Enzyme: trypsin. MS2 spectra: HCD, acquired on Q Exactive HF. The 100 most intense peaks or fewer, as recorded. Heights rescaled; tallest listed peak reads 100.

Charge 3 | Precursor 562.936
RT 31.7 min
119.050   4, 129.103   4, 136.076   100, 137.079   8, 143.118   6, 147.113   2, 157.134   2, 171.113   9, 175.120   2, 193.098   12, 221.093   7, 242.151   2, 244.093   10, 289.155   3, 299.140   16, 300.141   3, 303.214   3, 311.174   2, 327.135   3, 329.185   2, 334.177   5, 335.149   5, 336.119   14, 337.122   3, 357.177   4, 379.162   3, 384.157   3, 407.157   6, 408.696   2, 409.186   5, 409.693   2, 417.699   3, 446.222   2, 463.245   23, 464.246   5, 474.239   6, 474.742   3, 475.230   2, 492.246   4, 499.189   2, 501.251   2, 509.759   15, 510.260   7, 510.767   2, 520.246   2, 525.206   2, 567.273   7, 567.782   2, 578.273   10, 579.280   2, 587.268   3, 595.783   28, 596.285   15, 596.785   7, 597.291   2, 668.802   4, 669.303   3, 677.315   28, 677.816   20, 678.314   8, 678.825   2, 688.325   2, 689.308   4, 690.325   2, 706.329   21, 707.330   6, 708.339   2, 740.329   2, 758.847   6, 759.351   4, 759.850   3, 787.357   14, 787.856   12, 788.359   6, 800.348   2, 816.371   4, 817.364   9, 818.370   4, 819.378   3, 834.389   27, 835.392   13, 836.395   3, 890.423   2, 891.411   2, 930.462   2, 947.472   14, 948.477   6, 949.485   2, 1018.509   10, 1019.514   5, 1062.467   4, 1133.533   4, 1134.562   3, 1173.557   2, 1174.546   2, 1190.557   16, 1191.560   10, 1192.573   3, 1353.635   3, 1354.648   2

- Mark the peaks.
  129.103 (y(1)-H2O); 136.076 (Y immonium); 137.079 (Y immonium+i); 143.118 (a(2)); 147.113 (y(1)); 171.113 (b(2)); 193.098 (internal-GY-CO); 221.093 (internal-GY); 242.151 (internal-LQ); 244.093 (internal-QD); 299.140 (internal-YY-CO); 300.141 (internal-YY-CO+i); 303.214 (y(2)); 327.135 (internal-YY); 334.177 (b(3)); 336.119 (internal-YGD); 337.122 (internal-YGD+i); 357.177 (internal-GDAL); 384.157 (internal-GYY); 407.157 (internal-YGDA); 408.696 (y(6)-H2O²⁺); 409.186 (y(6)-NH3²⁺); 417.699 (y(6)²⁺); 446.222 (y(3)-NH3); 463.245 (y(3)); 464.246 (y(3)+i); 474.239 (y(7)²⁺); 474.742 (y(7)²⁺+i); 501.251 (y(8)-NH3²⁺); 509.759 (y(8)²⁺); 510.260 (y(8)²⁺+i); 567.273 (y(9)²⁺); 578.273 (y(4)); 579.280 (y(4)+i); 587.268 (y(10)-NH3²⁺); 595.783 (y(10)²⁺); 596.285 (y(10)²⁺+i); 596.785 (y(10)²⁺+2i); 597.291 (y(10)²⁺+3i); 668.802 (y(11)-NH3²⁺); 669.303 (y(11)-NH3²⁺+i); 677.315 (y(11)²⁺); 677.816 (y(11)²⁺+i); 678.314 (y(11)²⁺+2i); 688.325 (y(5)-H2O); 689.308 (y(5)-NH3); 706.329 (y(5)); 707.330 (y(5)+i); 708.339 (y(5)+2i); 740.329 (b(7)); 758.847 (y(12)²⁺); 759.351 (y(12)²⁺+i); 759.850 (y(12)²⁺+2i); 787.357 (y(13)²⁺); 787.856 (y(13)²⁺+i); 788.359 (y(13)²⁺+2i); 816.371 (y(6)-H2O); 817.364 (y(6)-NH3); 818.370 (y(6)-NH3+i); 819.378 (y(6)-NH3+2i); 834.389 (y(6)); 835.392 (y(6)+i); 836.395 (y(6)+2i); 947.472 (y(7)); 948.477 (y(7)+i); 949.485 (y(7)+2i); 1018.509 (y(8)); 1019.514 (y(8)+i); 1133.533 (y(9)); 1190.557 (y(10)); 1191.560 (y(10)+i); 1192.573 (y(10)+2i); 1353.635 (y(11)); 1354.648 (y(11)+i)

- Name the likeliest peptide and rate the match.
  #1 LGYYGDALQQDC(cam)RK - 0.99

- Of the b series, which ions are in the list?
  b2, b3 and b7.